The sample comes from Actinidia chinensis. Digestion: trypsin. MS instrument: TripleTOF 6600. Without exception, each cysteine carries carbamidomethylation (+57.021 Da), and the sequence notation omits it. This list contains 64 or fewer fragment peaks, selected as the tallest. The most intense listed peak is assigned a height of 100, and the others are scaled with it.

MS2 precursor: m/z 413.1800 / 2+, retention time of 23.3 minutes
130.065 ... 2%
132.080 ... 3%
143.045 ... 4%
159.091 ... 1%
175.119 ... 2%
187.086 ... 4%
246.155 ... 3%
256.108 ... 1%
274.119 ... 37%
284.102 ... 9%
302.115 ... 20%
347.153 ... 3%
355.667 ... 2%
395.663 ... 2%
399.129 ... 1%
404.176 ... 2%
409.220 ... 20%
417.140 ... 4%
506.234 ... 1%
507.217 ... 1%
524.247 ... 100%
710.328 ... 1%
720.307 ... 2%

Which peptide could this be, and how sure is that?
{"DFGMEAR": 0.99}

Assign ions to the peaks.
302.115 b3-H2O
246.155 y2
347.153 y6-NH3^2+
404.176 parent-H2O^2+
355.667 y6^2+
175.119 y1
506.234 y4
710.328 y6

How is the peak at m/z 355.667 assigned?
m/z 355.667, ion y6^2+, the last 6 residues (FGMEAR), charge 2+.

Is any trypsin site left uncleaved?
Missed cleavages: none.

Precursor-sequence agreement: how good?
Theoretical m/z 413.1816; mass error -3.9 ppm.

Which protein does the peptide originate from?
Glycosyltransferase (CEY00_Acc26546, A0A2R6PTS0), residues 406 to 412.